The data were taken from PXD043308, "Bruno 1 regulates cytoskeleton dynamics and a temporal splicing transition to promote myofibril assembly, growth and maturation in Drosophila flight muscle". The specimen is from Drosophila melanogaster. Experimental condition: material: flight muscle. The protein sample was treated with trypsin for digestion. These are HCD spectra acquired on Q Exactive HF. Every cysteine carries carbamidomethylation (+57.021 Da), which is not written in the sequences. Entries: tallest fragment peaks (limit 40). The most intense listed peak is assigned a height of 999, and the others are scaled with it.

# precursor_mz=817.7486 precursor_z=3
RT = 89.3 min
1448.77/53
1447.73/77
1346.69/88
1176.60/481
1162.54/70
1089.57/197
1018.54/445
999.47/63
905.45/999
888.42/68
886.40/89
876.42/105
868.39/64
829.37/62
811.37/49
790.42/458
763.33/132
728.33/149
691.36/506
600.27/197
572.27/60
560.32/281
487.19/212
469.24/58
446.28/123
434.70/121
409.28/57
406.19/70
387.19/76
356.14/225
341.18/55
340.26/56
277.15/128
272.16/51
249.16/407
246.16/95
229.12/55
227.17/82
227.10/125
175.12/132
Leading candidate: IYPEEMIQTGISAIDVMNSIAR 99%
Modified residues: none; Formula: C106H175N27O35S2; Calculated mass: 2450.2185 Da; Precursor mass error: +2.2 ppm; Intensity explained: 84%; Cleavages seen: 14 of 21; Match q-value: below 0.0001; Source protein: V-type proton ATPase subunit B (Vha55, P31409); Protein positions: 143-164; Neutral mass: 2450.224 Da; Order taken from the database: I1-Y2, P3-M6, Q8-G10, S19-I20
Fragment matches: {"175.12": "y1", "227.10": "PE internal", "229.12": "ID internal", "246.16": "y2", "249.16": "a2", "272.16": "TGI internal", "277.15": "b2", "356.14": "PEE internal", "387.19": "SAID internal", "446.28": "y4", "487.19": "PEEM internal", "560.32": "y5", "600.27": "PEEMI internal", "691.36": "y6", "728.33": "PEEMIQ internal", "763.33": "b6", "790.42": "y7", "876.42": "b7", "888.42": "y8-NH3", "905.45": "y8", "1018.54": "y9", "1089.57": "y10", "1162.54": "b10", "1176.60": "y11"}